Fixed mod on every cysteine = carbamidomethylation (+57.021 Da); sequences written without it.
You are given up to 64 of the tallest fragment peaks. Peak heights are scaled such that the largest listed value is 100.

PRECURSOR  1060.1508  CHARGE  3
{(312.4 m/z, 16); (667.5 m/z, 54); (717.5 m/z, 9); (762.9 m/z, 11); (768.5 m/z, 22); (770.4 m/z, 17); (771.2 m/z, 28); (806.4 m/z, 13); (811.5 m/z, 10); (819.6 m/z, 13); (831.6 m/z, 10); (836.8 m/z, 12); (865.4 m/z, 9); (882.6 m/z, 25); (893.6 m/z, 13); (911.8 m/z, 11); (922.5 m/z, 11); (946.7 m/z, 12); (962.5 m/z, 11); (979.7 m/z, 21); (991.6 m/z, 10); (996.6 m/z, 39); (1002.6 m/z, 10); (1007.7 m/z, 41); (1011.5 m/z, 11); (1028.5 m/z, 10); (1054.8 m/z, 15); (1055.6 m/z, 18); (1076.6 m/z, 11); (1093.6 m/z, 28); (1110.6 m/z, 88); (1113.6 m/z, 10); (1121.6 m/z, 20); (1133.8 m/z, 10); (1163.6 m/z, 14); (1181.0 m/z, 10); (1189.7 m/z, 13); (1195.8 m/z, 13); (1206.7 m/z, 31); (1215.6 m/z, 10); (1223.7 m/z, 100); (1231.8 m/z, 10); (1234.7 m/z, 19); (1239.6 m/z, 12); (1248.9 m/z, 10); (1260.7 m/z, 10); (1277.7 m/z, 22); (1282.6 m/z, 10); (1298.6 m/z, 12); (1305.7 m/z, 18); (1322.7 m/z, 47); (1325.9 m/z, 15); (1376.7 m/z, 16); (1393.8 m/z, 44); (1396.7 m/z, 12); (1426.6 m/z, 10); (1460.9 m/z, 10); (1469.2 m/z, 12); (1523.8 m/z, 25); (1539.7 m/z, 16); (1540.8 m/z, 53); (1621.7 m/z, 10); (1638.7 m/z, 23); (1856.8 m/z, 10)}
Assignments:
y2+	312.4
y5+	667.5
y6+	768.5
y7+	882.6
y8+	996.6
y9+	1110.6
y10+	1223.7
y11+	1322.7
y12+	1393.8
y13+	1540.8
y13++	771.2
y21++	1231.8
y23++	1325.9
y26++	1469.2
b7+	717.5
b8+	831.6
b10+	1002.6
b12+	1277.7
b14+	1539.7
b14++	770.4
b15+	1638.7
b16++	893.6
b17+	1856.8
y9-NH3+	1093.6
y12-NH3+	1376.7
y13-NH3+	1523.8
b12-NH3+	1260.7
a13+	1396.7
y22+++ or y7-NH3+	865.4
Candidate: IKASEGMNNGCDFDVFAVINNNTPEEHR [99%]
Modified residues: only the fixed ones | Elemental formula: C133H204N40O47S2 | Error: +1.9 ppm | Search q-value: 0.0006 | Organism: Pogona vitticeps | Residues the ladder does not order: I1-K2, A3-E5, G6-M7, N9-G10, C11-D12, F13-D14, P24-E26, H27-R28

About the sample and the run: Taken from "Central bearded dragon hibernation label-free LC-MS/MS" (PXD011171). Organism(s): Pogona vitticeps. The study profiles transcriptome and proteome changes across the hibernation season in a reptile, the central bearded dragon. Brain, heart and skeletal muscle were taken from three male animals per time point; proteomics compared late hibernation with 2 months post-arousal using label-free quantification. Digest: trypsin. Acquired on Orbitrap Fusion Lumos. Fragments were measured at unit resolution, so match them within 0.5 m/z.